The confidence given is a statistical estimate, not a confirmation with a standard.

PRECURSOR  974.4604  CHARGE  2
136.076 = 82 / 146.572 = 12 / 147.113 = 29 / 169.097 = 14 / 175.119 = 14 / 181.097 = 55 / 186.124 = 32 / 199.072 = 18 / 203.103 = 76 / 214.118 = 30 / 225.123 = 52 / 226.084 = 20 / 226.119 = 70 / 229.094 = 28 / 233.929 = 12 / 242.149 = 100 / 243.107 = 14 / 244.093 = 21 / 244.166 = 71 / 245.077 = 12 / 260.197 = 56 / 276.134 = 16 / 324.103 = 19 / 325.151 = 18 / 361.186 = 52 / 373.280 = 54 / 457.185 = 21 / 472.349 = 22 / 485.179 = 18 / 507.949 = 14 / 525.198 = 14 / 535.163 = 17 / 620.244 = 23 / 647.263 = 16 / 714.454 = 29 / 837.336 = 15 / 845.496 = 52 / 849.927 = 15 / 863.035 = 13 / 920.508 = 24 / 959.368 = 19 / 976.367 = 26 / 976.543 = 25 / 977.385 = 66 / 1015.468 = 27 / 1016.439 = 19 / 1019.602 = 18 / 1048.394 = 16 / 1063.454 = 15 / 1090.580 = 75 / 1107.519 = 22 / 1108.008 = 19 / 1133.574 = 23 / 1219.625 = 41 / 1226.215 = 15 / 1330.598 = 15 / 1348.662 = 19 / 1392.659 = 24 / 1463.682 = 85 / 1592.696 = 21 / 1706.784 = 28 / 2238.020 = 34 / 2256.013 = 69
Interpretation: LQNEDEENMMNQVLLK
Assignment confidence: secure, 99%
Lower-ranked matches: nothing close
Formula: C80H134N22O30S2
Theoretical neutral mass: 1946.9078 Da
Bond coverage: 12 of 15
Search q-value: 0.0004
Protein: peptidylprolyl isomerase (NEMVEDRAFT_v1g232358, A7RWJ0)
Residues: 285-300
Neutral mass: 1946.906 Da
Order not fixed by the main ion series: L1-Q2, N3-E4, N11-Q12
Fragment assignments: 147.11: y1, 225.12: b2-NH3, 242.15: b2, 260.20: y2, 373.28: y3, 472.35: y4, 714.45: y6, 845.50: y7, 976.54: y8, 1090.58: y9, 1219.63: y10, 1348.66: y11, 1463.68: y12, 1706.78: y14

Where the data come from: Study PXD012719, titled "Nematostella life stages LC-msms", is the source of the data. The sample analysed here came from Nematostella vectensis. enzyme=trypsin. Source instrument: Q Exactive. Fragments with a clear isotope pattern were recalculated as singly charged ions.